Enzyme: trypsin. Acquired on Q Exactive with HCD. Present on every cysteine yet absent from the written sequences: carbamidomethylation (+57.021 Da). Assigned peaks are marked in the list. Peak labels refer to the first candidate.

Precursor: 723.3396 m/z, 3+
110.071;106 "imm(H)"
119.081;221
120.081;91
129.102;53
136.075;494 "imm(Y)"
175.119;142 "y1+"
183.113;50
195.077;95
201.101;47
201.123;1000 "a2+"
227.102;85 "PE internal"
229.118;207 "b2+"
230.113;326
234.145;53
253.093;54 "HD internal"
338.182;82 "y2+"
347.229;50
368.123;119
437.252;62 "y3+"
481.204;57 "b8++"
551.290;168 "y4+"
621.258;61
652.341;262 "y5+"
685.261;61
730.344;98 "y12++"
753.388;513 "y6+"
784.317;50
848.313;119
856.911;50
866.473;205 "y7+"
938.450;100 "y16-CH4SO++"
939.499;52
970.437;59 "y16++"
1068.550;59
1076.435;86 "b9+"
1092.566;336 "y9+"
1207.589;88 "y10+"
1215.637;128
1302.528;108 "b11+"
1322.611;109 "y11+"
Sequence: DLYGM(ox)LHDDPEITTNVYR, 99%
Modifications: oxidation on M5; Theoretical neutral mass: 2166.9892 Da; Bond coverage: 12 of 17; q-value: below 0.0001; Precursor neutral mass: 2166.997 Da; Order not shown by the fragments: D1-L2, Y3-L6, P10-E11